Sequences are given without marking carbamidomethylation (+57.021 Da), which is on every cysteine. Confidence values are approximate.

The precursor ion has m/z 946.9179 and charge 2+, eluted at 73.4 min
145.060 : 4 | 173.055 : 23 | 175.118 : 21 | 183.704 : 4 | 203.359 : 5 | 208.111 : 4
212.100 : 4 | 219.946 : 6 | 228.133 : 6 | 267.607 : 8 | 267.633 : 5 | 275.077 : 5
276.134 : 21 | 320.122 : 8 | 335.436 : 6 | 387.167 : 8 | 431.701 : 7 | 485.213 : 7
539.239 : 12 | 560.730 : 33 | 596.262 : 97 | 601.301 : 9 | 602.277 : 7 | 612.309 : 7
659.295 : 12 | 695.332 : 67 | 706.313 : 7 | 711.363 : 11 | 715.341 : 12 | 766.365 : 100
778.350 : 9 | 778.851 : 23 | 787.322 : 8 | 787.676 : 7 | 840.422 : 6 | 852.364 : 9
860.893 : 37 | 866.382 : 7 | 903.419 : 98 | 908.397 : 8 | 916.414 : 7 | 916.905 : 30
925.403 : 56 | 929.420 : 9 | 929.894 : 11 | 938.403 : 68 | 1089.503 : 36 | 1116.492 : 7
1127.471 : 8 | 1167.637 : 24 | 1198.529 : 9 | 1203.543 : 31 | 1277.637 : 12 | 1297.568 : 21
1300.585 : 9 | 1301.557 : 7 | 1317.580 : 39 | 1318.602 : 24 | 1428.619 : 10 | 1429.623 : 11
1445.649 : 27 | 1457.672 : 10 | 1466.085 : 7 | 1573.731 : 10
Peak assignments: 175.12 y(1), 539.24 y(4), 596.26 y(5), 695.33 y(6), 766.37 y(7), 903.42 y(8), 1089.50 y(9), 1203.54 y(10), 602.28 y(10)^2+, 1317.58 y(11), 659.30 y(11)^2+, 1445.65 y(12), 1573.73 y(13), 860.89 y(14)^2+, 173.06 b(1), 320.12 b(2), 1127.47 b(8), 1297.57 b(10), 1300.59 y(11)-17, 1428.62 y(12)-17, 778.85 y(13)-17^2+, 852.36 y(14)-17^2+, 145.06 a(1), 938.40 prec-17^2+, 228.13 int. AVG, 276.13 int. FQ, 485.21 int. QQNN, 1429.62 y(12)-17 13C
Rank 1: [Carbamyl]-EFQQNNWHAVGCGFR (confidence 99%)
Mods: carbamylation on the N-terminus
Elemental formula: C82H113N27O24S
Precursor mass error: +2.1 ppm
Explained intensity: 67%
Bond coverage: 12 of 14

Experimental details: The sample was taken from Homo sapiens. The protease here was trypsin. MS2 fragmentation method: HCD.